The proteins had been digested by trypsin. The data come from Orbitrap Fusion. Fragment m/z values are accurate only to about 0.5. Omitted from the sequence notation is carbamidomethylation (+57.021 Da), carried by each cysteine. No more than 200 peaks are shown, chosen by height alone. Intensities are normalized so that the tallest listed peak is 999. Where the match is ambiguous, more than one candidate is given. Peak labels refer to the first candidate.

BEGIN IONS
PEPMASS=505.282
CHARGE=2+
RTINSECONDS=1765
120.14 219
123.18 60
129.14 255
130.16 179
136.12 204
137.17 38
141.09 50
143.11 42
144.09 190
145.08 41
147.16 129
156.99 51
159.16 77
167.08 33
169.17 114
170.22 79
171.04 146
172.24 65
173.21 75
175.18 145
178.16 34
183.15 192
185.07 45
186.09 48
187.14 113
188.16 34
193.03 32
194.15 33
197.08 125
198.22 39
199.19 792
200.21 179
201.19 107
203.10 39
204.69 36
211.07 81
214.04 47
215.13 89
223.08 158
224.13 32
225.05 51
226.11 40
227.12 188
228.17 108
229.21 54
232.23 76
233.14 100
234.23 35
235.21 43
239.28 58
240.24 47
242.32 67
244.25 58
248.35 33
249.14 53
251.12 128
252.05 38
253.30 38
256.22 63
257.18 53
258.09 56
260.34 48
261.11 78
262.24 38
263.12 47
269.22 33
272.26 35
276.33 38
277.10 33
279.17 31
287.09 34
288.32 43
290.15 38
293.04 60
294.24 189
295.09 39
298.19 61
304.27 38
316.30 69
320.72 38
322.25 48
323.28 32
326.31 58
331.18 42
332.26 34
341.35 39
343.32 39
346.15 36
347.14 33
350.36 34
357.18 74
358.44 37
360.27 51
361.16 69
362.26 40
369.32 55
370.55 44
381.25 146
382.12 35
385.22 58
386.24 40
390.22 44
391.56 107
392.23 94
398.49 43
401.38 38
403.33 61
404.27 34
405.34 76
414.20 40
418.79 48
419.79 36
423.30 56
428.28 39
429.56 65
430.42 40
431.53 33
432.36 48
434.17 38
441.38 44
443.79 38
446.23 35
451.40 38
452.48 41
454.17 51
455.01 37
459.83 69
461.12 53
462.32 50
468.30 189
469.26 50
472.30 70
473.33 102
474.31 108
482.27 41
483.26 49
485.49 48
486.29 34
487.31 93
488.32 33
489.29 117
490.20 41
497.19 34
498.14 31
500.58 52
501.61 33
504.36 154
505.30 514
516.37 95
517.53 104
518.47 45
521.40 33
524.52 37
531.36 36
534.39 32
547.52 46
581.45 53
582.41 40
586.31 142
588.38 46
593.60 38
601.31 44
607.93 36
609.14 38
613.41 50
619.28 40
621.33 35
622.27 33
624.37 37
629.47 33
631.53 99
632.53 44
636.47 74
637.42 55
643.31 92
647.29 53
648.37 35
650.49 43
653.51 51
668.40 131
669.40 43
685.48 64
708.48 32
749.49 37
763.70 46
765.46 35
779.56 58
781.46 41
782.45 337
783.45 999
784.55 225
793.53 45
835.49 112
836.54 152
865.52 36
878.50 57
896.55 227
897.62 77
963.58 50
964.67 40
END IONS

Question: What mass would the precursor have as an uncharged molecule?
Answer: 1008.549 Da, found by subtracting 1.00728 from the m/z and multiplying the difference by 2.

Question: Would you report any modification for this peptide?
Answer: Negative.

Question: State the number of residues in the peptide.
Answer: Residue count: 9.

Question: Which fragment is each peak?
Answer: 120.14 is immonium F, 129.14 is y1-H2O, 147.16 is y1, 199.19 is a2, 227.12 is b2, 294.24 is y2, 381.25 is y3, 382.12 is y3 13C, 392.23 is y7 2+, 468.30 is y4, 469.26 is y4 13C, 629.47 is b6, 668.40 is y6, 669.40 is y6 13C, 783.45 is y7, 784.55 is y7 13C, 835.49 is a8, 896.55 is y8, 897.62 is y8 13C

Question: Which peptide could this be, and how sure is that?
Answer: IIDSISSFK (secure)

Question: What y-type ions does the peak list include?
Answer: y1, y2, y3, y4, y6, y7 and y8.